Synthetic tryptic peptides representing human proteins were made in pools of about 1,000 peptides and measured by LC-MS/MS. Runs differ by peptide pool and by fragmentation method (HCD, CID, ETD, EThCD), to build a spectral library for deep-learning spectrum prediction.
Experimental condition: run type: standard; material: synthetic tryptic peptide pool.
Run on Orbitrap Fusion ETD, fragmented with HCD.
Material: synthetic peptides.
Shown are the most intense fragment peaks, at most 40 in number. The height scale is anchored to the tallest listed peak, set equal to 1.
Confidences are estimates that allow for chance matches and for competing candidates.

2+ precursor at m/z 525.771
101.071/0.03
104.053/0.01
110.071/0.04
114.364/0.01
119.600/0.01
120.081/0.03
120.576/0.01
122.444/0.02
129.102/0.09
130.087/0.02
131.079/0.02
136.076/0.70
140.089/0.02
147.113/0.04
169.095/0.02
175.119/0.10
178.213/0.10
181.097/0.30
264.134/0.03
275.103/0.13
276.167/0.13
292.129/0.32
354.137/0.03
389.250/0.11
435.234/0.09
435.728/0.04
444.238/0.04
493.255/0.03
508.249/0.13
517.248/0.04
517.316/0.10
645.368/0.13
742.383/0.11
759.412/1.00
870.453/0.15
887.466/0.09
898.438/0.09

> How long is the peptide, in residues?
8 residues.

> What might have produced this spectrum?
1) YQNQQITR [99%]

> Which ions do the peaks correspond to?
y6 at 759.41 | imm. Y at 136.08 | b2 at 292.13 | b2-NH3 at 275.10 | y2 at 276.17 | y5 at 645.37 | y6-NH3 at 742.38 | y3 at 389.25 | y1 at 175.12 | y7 at 887.47 | y7-H2O++ at 435.23 | y7++ at 444.24 | y7-NH3++ at 435.73 | imm. Q at 101.07 | a2 at 264.13

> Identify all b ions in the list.
b2.